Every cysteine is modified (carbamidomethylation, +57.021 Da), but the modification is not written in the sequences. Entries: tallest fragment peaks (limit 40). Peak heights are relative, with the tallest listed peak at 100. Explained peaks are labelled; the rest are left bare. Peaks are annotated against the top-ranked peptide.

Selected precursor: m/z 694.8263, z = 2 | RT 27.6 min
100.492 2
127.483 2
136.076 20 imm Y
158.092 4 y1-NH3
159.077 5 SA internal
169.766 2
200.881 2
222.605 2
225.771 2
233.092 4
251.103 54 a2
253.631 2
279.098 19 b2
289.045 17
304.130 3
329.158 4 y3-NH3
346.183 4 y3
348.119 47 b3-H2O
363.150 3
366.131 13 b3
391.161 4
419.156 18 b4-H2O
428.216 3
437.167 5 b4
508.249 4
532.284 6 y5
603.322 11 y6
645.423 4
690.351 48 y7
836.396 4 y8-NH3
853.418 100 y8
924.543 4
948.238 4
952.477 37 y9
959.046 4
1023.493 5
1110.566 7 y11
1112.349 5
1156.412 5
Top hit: DYSAVYSASVNGR
Estimated probability: 99%
Other candidates: n/a
Modified residues: none
Calculated mass: 1387.6368 Da
Matched intensity: 83%
Backbone bonds with an ion: 8 of 12
Source protein: Ig-like domain-containing protein (A0ABK0LJD4)
Protein positions: 57-69

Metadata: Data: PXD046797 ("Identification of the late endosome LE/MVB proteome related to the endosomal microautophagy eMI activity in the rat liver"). The sample was obtained from Rattus norvegicus. Experimental condition: material: liver subcellular fraction; extract: co-immunoprecipitation. The proteins were cleaved with trypsin.